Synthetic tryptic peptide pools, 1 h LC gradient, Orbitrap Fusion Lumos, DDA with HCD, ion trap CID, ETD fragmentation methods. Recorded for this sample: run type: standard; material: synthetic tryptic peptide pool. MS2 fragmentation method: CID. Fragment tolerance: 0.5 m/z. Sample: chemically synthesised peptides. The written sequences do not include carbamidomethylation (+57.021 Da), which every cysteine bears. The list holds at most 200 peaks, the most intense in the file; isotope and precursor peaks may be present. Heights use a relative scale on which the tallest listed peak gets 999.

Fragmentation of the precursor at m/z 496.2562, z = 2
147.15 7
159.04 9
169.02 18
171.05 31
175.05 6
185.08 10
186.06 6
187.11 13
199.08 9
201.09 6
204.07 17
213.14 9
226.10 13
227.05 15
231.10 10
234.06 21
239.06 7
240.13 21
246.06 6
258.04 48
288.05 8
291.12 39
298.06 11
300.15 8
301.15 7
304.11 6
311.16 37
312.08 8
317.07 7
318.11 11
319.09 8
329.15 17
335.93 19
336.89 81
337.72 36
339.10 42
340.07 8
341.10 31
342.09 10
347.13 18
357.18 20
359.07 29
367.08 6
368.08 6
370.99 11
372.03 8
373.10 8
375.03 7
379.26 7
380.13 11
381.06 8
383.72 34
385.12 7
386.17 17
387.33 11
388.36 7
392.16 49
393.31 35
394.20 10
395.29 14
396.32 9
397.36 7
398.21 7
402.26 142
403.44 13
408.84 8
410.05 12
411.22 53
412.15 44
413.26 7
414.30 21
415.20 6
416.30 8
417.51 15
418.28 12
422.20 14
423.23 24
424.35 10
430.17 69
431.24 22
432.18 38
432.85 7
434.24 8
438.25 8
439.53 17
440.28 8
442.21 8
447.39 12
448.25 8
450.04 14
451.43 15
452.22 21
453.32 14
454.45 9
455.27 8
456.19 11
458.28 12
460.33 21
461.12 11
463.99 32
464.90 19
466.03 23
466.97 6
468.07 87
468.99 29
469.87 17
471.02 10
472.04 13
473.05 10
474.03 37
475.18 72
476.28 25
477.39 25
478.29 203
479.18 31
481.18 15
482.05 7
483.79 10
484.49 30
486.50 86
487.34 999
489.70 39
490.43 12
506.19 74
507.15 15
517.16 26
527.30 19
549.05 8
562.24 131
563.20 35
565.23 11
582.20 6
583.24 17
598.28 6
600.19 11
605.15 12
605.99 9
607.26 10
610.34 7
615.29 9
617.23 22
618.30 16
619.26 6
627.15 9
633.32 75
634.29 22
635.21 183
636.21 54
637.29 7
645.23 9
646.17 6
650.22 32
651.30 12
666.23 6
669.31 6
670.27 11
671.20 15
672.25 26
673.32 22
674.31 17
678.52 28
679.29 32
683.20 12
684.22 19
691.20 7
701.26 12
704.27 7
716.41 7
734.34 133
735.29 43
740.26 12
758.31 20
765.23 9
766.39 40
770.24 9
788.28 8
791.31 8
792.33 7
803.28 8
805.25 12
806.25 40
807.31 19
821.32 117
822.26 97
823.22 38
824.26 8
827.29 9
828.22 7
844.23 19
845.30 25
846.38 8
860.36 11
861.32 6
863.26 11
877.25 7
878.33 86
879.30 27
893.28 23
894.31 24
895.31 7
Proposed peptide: LGSVENTSGK (confidence 0.99)
PTMs: none
Calculated mass: 990.4982 Da
Matched intensity: 41%
Bond coverage: 8 of 9
Termini: one end was not made by the enzyme
Residues the ladder does not order: S8-G9
Annotation:
171.05 → b2
240.13 → b3-H2O
258.04 → b3
291.12 → y3
339.10 → b4-H2O
392.16 → y4
402.26 → y8-H2O^2
468.07 → b5-H2O
468.99 → b5-H2O M+1
487.34 → prec-H2O^2
506.19 → y5
507.15 → y5 M+1
617.23 → y6-H2O
635.21 → y6
636.21 → y6 M+1
734.34 → y7
735.29 → y7 M+1
821.32 → y8
845.30 → b9
846.38 → b9 M+1
878.33 → y9
879.30 → y9 M+1